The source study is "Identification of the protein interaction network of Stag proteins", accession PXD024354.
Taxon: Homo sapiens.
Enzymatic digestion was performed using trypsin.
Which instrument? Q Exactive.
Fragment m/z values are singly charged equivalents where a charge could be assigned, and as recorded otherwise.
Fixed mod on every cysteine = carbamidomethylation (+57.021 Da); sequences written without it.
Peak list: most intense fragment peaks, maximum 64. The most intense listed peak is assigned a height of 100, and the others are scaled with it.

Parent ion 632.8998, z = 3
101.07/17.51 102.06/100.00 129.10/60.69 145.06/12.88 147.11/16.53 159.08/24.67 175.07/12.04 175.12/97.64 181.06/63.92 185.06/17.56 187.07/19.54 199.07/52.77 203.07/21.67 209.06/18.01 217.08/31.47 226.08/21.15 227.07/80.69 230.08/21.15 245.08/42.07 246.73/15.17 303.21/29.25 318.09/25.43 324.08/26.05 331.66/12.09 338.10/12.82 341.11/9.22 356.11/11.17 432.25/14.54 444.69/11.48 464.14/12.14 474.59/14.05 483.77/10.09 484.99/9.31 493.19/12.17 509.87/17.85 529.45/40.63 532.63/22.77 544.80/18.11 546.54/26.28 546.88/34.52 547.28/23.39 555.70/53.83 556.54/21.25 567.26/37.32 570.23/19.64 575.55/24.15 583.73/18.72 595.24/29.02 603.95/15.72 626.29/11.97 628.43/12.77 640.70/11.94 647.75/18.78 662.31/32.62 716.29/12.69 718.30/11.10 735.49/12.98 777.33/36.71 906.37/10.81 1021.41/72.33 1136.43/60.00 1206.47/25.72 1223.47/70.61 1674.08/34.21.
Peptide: EDENDASDDEDDDEKR [0.99]
Theoretical neutral mass: 1895.6777 Da
Precursor mass error: -0.1 ppm
Backbone bonds with an ion: 12 of 15
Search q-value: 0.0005
Taxon: Homo sapiens
Stretches of unproven order: E1-D2, E3-D5
Assignments: 102.06 = a1, 159.08 = int AS, 175.12 = y1, 185.06 = int SD-H2O, 187.07 = int DA, 203.07 = int SD, 217.08 = a2, 227.07 = b2-H2O, 230.08 = int ND, 245.08 = b2, 303.21 = y2, 318.09 = int SDD, 331.66 = y5²⁺, 356.11 = b3-H2O, 432.25 = y3, 444.69 = y7-H2O²⁺, 547.28 = y4, 647.75 = y11²⁺, 662.31 = y5, 777.33 = y6, 906.37 = y7, 1021.41 = y8, 1136.43 = y9, 1223.47 = y10